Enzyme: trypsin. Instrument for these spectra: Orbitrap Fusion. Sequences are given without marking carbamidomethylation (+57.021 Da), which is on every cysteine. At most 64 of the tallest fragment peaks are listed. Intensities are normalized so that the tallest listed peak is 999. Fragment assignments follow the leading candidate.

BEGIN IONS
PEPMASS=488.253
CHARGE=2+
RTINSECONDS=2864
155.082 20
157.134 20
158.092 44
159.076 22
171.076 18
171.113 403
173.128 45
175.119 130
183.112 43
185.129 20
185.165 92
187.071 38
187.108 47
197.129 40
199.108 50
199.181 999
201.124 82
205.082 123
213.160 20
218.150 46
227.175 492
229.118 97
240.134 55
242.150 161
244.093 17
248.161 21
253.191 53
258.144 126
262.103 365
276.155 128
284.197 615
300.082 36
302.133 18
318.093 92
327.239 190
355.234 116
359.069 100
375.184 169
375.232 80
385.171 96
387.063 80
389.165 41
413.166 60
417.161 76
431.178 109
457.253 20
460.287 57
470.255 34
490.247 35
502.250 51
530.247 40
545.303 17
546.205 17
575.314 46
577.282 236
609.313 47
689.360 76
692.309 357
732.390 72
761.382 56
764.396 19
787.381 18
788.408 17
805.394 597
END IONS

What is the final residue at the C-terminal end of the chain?
Lysine, i.e. K.

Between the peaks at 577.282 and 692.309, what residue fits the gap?
The residue matching the gap of 115.027 is aspartate (D), residue mass 115.027.

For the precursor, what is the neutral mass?
The neutral mass is 974.491 Da, from (m/z − 1.00728) × 2.

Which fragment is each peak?
284.197 is b3 | 805.394 is y7 | 171.113 is b2 | 692.309 is y6 | 577.282 is y5 | 276.155 is y2 | 258.144 is y2-H2O | 431.178 is int(LDSD) | 318.093 is int(DSD) | 417.161 is int(DSDV) | 300.082 is int(DSD-H2O) | 490.247 is y4 | 302.133 is int(SDV) | 787.381 is y7-H2O

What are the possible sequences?
AVLDSDVEK, confident

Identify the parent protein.
DUF5333 domain-containing protein (SPO2775, Q5LPS4, Ruegeria pomeroyi), residues 115 to 123.

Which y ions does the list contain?
y2, y4, y5, y6 and y7.

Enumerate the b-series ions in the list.
b2 and b3.